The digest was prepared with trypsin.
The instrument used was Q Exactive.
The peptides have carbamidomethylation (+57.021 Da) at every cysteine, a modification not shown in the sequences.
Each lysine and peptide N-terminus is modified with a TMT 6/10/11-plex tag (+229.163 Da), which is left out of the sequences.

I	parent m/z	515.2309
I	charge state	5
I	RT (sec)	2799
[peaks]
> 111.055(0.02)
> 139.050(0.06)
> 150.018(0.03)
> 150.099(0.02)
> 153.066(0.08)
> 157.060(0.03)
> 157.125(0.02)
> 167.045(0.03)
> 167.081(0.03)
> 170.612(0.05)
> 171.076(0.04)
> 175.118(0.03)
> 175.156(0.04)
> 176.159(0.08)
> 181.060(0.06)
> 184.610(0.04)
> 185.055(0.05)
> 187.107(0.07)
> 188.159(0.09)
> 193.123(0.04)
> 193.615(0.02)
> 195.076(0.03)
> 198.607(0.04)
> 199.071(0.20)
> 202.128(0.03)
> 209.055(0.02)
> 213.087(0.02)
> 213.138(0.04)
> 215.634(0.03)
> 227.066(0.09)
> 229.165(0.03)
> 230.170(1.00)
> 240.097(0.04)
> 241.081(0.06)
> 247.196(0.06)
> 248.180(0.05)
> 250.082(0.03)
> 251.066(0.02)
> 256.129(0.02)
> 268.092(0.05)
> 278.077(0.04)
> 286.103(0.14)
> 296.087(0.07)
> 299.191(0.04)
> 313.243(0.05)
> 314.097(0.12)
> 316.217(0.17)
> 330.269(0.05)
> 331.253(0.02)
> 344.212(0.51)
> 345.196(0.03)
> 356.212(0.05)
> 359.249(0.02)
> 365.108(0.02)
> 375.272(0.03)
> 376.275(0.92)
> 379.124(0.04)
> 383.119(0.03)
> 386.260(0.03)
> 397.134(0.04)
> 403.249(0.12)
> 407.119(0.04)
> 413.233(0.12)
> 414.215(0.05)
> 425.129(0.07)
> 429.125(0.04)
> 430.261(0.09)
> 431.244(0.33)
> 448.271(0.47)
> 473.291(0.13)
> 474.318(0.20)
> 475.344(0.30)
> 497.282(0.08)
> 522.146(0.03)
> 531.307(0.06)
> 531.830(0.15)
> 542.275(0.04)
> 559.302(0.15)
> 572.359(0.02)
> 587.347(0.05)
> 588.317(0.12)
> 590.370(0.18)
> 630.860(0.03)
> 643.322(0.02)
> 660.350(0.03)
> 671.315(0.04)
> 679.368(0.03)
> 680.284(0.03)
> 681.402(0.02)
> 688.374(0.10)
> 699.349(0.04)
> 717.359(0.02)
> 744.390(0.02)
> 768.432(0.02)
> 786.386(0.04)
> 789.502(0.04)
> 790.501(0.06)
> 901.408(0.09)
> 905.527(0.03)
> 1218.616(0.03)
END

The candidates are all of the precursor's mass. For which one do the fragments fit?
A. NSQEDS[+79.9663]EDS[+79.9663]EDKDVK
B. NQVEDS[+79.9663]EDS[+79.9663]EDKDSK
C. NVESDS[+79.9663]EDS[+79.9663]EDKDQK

Which one? A, NSQEDS[+79.9663]EDS[+79.9663]EDKDVK.

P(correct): 0.99
Interpreted peaks:
m/z 230.170: tag ion
m/z 376.275: y1
m/z 344.212: b1
m/z 431.244: b2
m/z 475.344: y2
m/z 474.318: y4 2+
m/z 590.370: y3
m/z 316.217: a1
m/z 531.830: y5 2+
m/z 559.302: b3
m/z 473.291: internal DK
m/z 588.317: internal DKD
m/z 413.233: b2-H2O
m/z 403.249: a2
m/z 688.374: y8-H3PO4 2+
m/z 531.307: a3
m/z 414.215: b2-NH3
m/z 587.347: y6-H2O 2+
m/z 542.275: b3-NH3
m/z 671.315: b4-NH3
m/z 630.860: y7-H3PO4 2+
m/z 359.249: y1-NH3
m/z 572.359: y3-H2O
m/z 717.359: internal EDKD